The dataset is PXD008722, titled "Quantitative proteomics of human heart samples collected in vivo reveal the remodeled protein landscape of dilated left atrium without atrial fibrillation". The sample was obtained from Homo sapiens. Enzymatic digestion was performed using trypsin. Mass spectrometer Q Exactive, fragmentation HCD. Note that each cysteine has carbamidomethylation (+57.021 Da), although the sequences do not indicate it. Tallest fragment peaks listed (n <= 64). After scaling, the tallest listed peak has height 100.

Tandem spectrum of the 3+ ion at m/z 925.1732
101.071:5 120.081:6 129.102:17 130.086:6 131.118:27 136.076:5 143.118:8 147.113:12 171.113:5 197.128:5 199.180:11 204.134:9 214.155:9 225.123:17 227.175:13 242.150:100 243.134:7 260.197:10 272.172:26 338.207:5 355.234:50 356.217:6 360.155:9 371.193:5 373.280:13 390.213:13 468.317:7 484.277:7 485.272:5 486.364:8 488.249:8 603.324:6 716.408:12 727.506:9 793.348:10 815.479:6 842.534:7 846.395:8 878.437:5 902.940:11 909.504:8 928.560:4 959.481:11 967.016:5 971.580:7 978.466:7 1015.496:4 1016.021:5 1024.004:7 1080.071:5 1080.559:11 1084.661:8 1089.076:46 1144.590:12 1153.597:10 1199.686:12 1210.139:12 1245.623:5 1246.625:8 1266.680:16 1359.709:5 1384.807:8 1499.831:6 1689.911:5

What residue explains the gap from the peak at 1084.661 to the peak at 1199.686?
The gap equals 115.025 and corresponds to aspartate (D), which has a residue mass of 115.027.

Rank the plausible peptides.
LQLLEPFDKW(kyn)DGKDLEDLQILIK (0.90)

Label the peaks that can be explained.
101.07: immonium Q
120.08: immonium F
129.10: y1-H2O
130.09: y1-NH3
147.11: y1
199.18: LL-CO internal
214.16: a2
225.12: b2-NH3
227.18: LL internal
242.15: b2
243.13: LE internal
260.20: y2
338.21: b3-NH3
355.23: b3
356.22: LLE internal
360.16: PFD internal
373.28: y3
468.32: b4
484.28: QLLE internal
486.36: y4
488.25: PFDK internal
727.51: y6
793.35: PFDKW(kyn)D internal
842.53: y7
909.50: y15(2+)
967.02: y16(2+)
971.58: y8
1015.50: b17-NH3(2+)
1024.00: b17(2+)
1080.07: y18-H2O(2+)
1084.66: y9
1089.08: y18(2+)
1153.60: y19(2+)
1199.69: y10
1210.14: y20(2+)
1266.68: y21(2+)
1384.81: y12
1499.83: y13
1689.91: y14